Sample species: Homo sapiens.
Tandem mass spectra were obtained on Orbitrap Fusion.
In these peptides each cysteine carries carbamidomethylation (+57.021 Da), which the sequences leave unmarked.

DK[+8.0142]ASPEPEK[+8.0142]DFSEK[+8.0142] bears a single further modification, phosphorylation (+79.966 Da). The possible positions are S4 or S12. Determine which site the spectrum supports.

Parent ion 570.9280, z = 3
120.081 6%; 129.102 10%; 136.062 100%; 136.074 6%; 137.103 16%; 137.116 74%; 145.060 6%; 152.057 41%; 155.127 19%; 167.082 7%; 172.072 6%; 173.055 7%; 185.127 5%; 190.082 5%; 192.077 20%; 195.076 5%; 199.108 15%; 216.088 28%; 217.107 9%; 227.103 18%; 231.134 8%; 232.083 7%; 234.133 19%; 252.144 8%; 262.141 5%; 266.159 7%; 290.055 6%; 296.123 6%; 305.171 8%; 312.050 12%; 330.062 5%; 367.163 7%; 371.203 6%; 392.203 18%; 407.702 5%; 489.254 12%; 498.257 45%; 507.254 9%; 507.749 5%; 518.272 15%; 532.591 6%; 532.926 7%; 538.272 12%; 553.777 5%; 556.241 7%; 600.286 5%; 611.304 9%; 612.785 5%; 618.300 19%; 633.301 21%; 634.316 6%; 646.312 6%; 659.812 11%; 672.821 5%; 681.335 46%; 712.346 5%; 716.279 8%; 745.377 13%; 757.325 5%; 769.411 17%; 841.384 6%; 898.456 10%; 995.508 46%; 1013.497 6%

Result: site S4, DK[+8.0142]AS[+79.9663]PEPEK[+8.0142]DFSEK[+8.0142]. y8++ at 498.257, y5 at 633.301 and y8 at 995.508 will fit S4 but will not fit S12.

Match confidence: 0.99
Assignments:
155.127: y1
371.203: y3
518.272: y4
633.301: y5
769.411: y6
898.456: y7
995.508: y8
498.257: y8++
611.304: y10++
532.591: y13+++
252.144: b2
716.279: b6
137.116: y1-H2O
266.159: y2-H2O
553.777: y9-H2O++
681.335: y12-H3PO4++
234.133: b2-H2O
305.171: b3-H2O
392.203: b4-H3PO4
489.254: b5-H3PO4
618.300: b6-H3PO4
538.272: p-H3PO4+++
712.346: int. PEK[+8.0142]DFS
120.081: imm F
532.926: y13+++ 13C